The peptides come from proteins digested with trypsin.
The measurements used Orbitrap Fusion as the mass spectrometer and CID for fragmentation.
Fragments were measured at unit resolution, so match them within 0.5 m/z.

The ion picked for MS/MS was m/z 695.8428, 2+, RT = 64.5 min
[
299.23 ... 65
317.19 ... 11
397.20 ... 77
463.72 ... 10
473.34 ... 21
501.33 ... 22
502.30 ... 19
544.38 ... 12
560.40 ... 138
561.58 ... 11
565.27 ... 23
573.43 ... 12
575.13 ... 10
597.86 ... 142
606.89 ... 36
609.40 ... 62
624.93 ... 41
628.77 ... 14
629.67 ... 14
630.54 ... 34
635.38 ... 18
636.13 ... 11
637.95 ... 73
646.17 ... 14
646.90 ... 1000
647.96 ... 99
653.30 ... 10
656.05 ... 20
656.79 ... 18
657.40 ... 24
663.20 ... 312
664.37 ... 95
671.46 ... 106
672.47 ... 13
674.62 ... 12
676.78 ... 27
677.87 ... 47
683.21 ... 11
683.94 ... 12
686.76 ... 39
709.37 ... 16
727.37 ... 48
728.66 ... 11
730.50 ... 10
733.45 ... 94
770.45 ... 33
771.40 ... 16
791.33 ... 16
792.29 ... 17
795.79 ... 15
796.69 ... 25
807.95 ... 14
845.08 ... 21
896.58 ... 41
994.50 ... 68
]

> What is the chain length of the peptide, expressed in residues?
A total of 8 residues.

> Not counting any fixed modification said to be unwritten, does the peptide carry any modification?
Yes, it is modified: a TMT 6/10/11-plex tag on the N-terminus, phosphorylation on S1, phosphorylation on S5 and a TMT 6/10/11-plex tag on K8.

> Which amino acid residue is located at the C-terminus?
Lysine, K.

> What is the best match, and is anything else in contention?
(+229.16)-S(+79.97)PAVS(+79.97)PSK(+229.16)
Estimated confidence: very high
Other contenders: none

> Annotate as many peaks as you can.
ion	m/z
b1	397.20
y3	560.40
y3 iso1	561.58
b3	565.27
prec-H3PO4(2+)	646.90
b4	664.37
prec-H2O(2+)	686.76
y4	727.37
b5-H3PO4	733.45
y7-H3PO4	896.58
y7	994.50

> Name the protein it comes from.
Beta-adducin (Add2, Q9QYB8), residues 614 to 621.

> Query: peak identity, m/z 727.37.
m/z 727.37: y4, the last 4 residues (SPSK), charge 1+.

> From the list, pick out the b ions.
b1, b3 and b4.